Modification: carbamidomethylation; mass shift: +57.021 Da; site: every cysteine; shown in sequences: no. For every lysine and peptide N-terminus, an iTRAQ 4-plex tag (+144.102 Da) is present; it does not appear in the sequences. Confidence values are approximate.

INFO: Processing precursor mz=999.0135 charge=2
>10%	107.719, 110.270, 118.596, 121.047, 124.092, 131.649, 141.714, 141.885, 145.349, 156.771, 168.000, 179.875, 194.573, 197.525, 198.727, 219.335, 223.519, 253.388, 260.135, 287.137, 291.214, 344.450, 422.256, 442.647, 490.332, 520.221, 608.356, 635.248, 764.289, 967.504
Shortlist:
1) DEMDEITQGLISVMK, probability 99%
Modified residues: only the fixed ones
Formula: C79[13C]6H145N19[15N]2O29S2
Theoretical neutral mass: 1996.0100 Da
Explained intensity: 50%
Bonds covered: 7 of 14
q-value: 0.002
Measured neutral mass: 1996.012 Da
Order not shown by the fragments: E2-M3, I6-I11, S12-V13
Peaks accounted for:
| m/z | ion |
|---|---|
| 260.14 | b(1) |
| 287.14 | TQG internal |
| 291.21 | y(1) |
| 422.26 | y(2) |
| 520.22 | b(3) |
| 608.36 | y(4) |
| 635.25 | b(4) |
| 764.29 | b(5) |

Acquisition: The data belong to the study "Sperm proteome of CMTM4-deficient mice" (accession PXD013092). The sample was obtained from Mus musculus. Proteins were digested with trypsin. The instrument in this experiment was Q Exactive.